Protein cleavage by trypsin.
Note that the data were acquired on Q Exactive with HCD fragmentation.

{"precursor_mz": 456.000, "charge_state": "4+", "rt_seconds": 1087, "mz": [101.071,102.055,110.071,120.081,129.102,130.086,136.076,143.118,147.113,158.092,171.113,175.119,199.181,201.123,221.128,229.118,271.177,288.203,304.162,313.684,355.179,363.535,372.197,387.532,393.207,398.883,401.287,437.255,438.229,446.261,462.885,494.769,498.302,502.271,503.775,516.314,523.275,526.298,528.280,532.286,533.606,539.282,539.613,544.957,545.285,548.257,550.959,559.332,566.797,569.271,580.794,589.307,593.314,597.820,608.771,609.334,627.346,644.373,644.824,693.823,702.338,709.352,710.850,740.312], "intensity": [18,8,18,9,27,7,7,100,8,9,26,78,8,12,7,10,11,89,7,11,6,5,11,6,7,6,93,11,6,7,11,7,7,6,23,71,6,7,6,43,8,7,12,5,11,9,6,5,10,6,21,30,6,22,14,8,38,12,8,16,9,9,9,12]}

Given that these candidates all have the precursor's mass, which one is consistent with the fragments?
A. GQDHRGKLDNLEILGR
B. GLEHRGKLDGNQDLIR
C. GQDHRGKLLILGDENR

Answer: B

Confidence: very high
Peak labels: 143.118 (a2); 401.287 (y3); 288.203 (y2); 175.119 (y1); 516.314 (y4); 532.286 (b10²⁺); 627.346 (y5-NH3); 589.307 (b11²⁺); 171.113 (b2); 503.775 (b9²⁺); 580.794 (b11-NH3²⁺); 101.071 (immonium Q); 110.071 (immonium H); 644.373 (y5); 201.123 (int(LD-CO)); 437.255 (b8-H2O²⁺); 271.177 (y2-NH3); 313.684 (y5-H2O²⁺); 229.118 (int(LD)); 710.850 (b13²⁺); 702.338 (b13-NH3²⁺); 158.092 (y1-NH3); 102.055 (immonium E); 644.824 (b12-NH3²⁺); 498.302 (y4-H2O); 393.207 (b11³⁺); 446.261 (b8²⁺); 494.769 (b9-H2O²⁺); 550.959 (y14³⁺); 523.275 (b10-H2O²⁺); 593.314 (b5)